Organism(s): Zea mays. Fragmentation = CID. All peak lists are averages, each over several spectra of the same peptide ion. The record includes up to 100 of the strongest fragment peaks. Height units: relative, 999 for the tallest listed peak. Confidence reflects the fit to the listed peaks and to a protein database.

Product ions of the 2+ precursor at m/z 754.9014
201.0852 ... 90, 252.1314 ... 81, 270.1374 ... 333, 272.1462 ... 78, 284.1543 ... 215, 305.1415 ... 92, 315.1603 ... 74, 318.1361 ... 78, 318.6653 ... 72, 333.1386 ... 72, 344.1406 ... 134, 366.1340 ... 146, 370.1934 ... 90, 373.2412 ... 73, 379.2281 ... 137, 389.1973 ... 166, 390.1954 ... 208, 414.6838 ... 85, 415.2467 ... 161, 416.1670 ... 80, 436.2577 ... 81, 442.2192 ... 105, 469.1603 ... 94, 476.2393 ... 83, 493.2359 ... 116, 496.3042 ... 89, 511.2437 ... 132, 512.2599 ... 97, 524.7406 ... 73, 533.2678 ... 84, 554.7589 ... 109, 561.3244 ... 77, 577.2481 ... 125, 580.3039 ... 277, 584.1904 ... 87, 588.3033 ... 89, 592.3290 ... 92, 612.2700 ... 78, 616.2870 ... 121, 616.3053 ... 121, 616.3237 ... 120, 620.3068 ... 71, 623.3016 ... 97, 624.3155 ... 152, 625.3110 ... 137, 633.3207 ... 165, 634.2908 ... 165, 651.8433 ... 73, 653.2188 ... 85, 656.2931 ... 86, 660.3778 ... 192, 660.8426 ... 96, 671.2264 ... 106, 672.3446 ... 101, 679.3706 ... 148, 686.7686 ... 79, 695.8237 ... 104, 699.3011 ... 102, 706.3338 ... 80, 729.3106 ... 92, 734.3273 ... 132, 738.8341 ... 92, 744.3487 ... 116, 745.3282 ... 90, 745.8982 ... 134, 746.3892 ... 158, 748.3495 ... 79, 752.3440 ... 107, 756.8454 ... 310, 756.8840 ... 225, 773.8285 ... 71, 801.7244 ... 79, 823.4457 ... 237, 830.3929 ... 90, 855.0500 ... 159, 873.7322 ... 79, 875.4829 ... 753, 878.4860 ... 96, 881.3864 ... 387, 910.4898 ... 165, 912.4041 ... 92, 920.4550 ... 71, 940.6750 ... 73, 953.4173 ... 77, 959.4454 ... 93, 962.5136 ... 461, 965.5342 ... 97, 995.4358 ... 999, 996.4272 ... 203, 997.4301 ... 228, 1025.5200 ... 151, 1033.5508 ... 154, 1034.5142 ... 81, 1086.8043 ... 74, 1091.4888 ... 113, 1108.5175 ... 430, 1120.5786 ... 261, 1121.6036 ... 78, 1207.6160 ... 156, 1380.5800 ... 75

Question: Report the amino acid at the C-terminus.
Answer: Lysine [K].

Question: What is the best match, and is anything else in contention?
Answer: STISSASPVVSGAFAK
Conf.: secure

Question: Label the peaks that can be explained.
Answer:
436.2577,y(4)
580.3039,y(6)
679.3706,y(7)
875.4829,y(9)
962.5136,y(10)
1033.5508,y(11)
1120.5786,y(12)
1207.6160,y(13)
660.8426,y(14)++
389.1973,b(4)
476.2393,b(5)
634.2908,b(7)
830.3929,b(9)
651.8433,y(14)-H2O++
284.1543,b(3)-H2O
616.2870,b(7)-H2O
745.8982,prec-H2O++
746.3892,prec-NH3++
315.1603,int. VSGA
333.1386,int. SSAS

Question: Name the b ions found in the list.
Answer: b4, b5, b7 and b9.